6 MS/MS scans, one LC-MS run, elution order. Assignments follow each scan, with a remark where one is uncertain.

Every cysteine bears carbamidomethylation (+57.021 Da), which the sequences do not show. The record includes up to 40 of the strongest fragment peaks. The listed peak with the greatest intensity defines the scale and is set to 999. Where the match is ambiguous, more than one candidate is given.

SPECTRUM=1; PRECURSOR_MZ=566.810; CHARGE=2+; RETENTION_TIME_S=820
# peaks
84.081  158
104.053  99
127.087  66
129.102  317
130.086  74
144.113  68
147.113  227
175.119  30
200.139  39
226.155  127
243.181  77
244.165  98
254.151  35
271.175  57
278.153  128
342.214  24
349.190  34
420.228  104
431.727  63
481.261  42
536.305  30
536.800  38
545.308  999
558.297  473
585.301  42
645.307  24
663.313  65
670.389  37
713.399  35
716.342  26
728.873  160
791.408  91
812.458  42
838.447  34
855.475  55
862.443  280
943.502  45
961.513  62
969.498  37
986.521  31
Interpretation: K[Carbamyl]VAKQDAAMK (uncertain); or [Carbamyl]-KVAKQDAAMK (outside chance)
Ion assignments, taking the likeliest candidate:
precursor-NH3(2+): 558.297
y1-H2O: 129.102
y8: 862.443
y1: 147.113
K-NH3 immonium: 84.081
y2: 278.153
y4: 420.228
M immonium: 104.053
y7: 791.408
a2: 243.181
y1-NH3: 130.086
a1: 144.113
y6: 663.313
y8(2+): 431.727
y9: 961.513
b2: 271.175
b8: 855.475
y9-H2O: 943.502
y9(2+): 481.261
int AK: 200.139
b2-NH3: 254.151
b6: 713.399
y3: 349.190
b8-NH3: 838.447
y6-H2O: 645.307
b3: 342.214

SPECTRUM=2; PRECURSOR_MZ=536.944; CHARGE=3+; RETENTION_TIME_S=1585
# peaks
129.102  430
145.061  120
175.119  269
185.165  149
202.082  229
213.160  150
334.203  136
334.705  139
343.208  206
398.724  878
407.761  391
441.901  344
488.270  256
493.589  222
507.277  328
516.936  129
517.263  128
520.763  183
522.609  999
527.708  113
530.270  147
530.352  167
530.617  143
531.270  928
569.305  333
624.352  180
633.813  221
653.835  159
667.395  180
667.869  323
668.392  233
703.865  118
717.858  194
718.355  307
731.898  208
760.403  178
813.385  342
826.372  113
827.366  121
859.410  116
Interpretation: [Carbamyl]-LENRQEARPEPAR (outside chance)
Ion assignments:
precursor-NH3(3+): 531.270
y7(2+): 398.724
a1: 129.102
y11(3+): 441.901
b6: 813.385
y5: 569.305
y12-NH3(2+): 718.355
y1: 175.119
b10(2+): 633.813
y3: 343.208
b12(2+): 717.858
b8(2+): 520.763
y11-NH3(2+): 653.835

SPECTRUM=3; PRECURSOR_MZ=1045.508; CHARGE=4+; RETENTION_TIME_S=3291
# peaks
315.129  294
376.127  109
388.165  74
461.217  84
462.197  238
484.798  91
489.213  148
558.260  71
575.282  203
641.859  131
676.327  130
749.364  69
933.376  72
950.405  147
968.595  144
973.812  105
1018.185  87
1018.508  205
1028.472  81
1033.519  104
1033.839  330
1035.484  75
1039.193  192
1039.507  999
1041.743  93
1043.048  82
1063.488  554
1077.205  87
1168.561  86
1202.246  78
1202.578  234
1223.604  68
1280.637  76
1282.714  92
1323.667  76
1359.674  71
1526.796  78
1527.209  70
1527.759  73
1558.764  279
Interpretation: NAEFLTCNIPTSNASNNM[Oxidation]VTTEKVEN[Deamidated]GQEPVIKLENR (probable)
Ion assignments:
y28(3+): 1039.507
b9: 1063.488
b3: 315.129
y28(2+): 1558.764
b4: 462.197
y32(3+)+i: 1202.578
b5: 575.282
int LTCN: 489.213
b8: 950.405
y8: 968.595
y11(2+): 641.859
b6: 676.327
int TCN: 376.127
y11: 1282.714
y8(2+): 484.798
y29(3+): 1077.205
y31(3+): 1168.561
y18(2+): 1043.048
y32(3+): 1202.246
y13: 1526.796
y23(2+): 1323.667
int CNI: 388.165
b8-NH3: 933.376
b5-NH3: 558.260

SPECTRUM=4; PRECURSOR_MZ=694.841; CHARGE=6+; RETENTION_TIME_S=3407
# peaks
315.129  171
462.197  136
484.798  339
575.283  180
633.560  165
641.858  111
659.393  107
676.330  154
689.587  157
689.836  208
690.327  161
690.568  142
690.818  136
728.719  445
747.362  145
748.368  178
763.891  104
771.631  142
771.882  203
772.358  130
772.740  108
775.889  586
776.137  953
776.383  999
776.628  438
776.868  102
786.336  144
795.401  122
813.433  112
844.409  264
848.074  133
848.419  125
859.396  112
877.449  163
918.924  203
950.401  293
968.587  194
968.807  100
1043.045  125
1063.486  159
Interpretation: NAEFLTCNIPTSNASNNMVTTEKVEN[Deamidated]GQEPVIKLENR as its M+1 isotope (probable)
Ion assignments:
y19(3+): 728.719
y8(2+): 484.798
b8: 950.401
y8: 968.587
b5: 575.283
b3: 315.129
y23(3+): 877.449
b9: 1063.486
b6: 676.330
b4: 462.197
y22(3+): 848.419
y18(2+): 1043.045
y14(2+): 813.433
y11(2+): 641.858
y13(2+): 763.891

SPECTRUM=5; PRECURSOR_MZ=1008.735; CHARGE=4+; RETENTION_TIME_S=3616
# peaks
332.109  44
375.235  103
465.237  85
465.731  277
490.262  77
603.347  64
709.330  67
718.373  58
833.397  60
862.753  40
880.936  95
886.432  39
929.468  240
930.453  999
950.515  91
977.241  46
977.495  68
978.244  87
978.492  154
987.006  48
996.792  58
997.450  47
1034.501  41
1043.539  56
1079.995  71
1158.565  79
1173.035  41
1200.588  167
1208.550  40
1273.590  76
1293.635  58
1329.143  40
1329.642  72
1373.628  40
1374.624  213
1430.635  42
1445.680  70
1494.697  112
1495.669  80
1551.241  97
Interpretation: LKPPVHYNGPSKAGYVDFENGQWATDDIPDDLN[Deamidated]SIR as its M+2 isotope (favoured)
Ion assignments:
y8: 930.453
y8(2+): 465.731
y3: 375.235
y10: 1158.565
y4: 490.262
y11: 1273.590
y13: 1445.680
b18-NH3(2+): 977.495
y5: 603.347
y7: 833.397
y6: 718.373
y9: 1043.539
int TDD: 332.109

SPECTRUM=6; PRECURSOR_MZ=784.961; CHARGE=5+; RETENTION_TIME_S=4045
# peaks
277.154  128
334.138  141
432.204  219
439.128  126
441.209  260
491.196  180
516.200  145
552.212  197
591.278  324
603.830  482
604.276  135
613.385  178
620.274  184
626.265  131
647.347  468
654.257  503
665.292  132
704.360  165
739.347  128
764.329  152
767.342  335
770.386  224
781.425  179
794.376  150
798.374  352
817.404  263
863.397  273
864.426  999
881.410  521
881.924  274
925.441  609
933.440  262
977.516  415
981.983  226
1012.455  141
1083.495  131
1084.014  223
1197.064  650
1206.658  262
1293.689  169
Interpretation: ALHGEATNSMASDNQPEGM[Oxidation]ISESLDNLESMMPNKVR as its M+1 isotope (probable)
Ion assignments:
y21(2+): 1197.064
y16(2+): 925.441
b9: 881.410
y21(3+): 798.374
y15(2+): 881.924
b9-H2O: 863.397
y14(2+): 817.404
b9(2+): 441.209
y17(2+): 981.983
y19(2+): 1084.014
b9-H2O(2+): 432.204
b15(2+): 764.329
b8: 794.376
b10: 1012.455
b11: 1083.495

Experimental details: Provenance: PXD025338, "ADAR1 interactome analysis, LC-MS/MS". Sample source (organism): Homo sapiens. The study examines how the E3 ubiquitin ligase SMURF2 regulates the RNA editing enzyme ADAR1p110 and its protein-protein interactions. Tagged ADAR1p110 or MYC-tagged proteins were immunoprecipitated from transduced HEK-293T cells and the co-purified proteins were identified by LC-MS/MS. Experimental condition: strain: HEK-293T; material: cells. Proteins were digested with trypsin. Acquisition: HCD on Q Exactive.